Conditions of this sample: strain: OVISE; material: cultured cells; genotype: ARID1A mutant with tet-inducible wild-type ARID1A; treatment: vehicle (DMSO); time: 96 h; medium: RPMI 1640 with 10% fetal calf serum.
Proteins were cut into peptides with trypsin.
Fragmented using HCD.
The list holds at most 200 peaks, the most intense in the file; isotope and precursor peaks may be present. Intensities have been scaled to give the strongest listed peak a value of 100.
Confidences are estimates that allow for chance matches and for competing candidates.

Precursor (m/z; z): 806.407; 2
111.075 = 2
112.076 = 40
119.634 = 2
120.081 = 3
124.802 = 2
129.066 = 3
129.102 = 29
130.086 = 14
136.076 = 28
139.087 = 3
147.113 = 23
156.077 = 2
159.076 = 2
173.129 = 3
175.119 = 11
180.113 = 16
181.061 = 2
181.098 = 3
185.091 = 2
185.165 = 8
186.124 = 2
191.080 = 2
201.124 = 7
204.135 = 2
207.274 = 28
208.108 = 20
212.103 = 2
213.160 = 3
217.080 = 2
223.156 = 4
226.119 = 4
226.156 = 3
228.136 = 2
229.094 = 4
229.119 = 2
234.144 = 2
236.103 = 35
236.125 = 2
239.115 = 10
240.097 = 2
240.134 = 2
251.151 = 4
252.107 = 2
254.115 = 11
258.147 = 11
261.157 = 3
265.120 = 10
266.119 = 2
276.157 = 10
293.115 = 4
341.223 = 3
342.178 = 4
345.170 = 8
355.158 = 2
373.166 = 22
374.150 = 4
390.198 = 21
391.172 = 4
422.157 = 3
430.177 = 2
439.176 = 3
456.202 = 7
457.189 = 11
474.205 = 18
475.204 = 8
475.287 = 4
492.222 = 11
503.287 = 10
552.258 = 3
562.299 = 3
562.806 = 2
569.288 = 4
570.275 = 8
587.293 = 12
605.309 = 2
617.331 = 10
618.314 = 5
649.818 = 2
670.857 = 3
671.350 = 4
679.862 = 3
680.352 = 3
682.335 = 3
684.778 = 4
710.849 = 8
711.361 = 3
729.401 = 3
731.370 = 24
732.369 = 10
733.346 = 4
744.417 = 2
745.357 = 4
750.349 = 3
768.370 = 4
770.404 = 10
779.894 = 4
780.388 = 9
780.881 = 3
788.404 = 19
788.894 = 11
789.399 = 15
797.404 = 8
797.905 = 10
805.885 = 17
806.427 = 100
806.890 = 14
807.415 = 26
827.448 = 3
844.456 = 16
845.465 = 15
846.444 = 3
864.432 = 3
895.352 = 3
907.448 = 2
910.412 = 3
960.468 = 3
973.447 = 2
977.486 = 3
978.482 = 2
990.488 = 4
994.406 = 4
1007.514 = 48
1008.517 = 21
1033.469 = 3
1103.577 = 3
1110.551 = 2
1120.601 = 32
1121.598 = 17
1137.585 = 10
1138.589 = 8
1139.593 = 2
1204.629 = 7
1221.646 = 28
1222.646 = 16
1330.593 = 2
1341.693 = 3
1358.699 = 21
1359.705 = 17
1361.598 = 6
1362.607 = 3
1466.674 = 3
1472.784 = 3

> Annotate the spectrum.
1007.514 y8, 112.076 a1, 236.103 b2-H2O, 1120.601 y9, 129.102 y1-H2O, 1221.646 y10, 136.076 immonium Y, 731.370 y6, 147.113 y1, 373.166 b3-H2O, 390.198 y3, 1358.699 y11, 1008.517 y8 isotope, 474.205 b4-H2O, 1359.705 y11 isotope, 1121.598 y9 isotope, 1222.646 y10 isotope, 844.456 y7, 845.465 y7 isotope, 130.086 y1-NH3, 587.293 b5-H2O, 258.147 y2-H2O, 492.222 b4, 254.115 b2, 617.331 y5, 732.369 y6 isotope, 503.287 y4, 276.157 y2, 797.905 precursor-NH3++, 239.115 int HT, 797.404 precursor-H2O++, 1204.629 b10-H2O, 768.370 b6, 374.150 b3-NH3, 226.119 a2, 391.172 b3, 990.488 y8-NH3, 229.094 int NN, 671.350 y11-NH3++, 342.178 int INN, 733.346 b12++, 1341.693 y11-NH3, 864.432 b7-NH3, 977.486 b8-H2O, 679.862 y11++, 670.857 y11-H2O++, 1103.577 y9-NH3, 750.349 b6-H2O, 605.309 b5, 228.136 int IN, 978.482 b8-H2O isotope

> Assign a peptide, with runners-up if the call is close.
(+42.01)-PNHTIYINNLNEK (firm, 99%)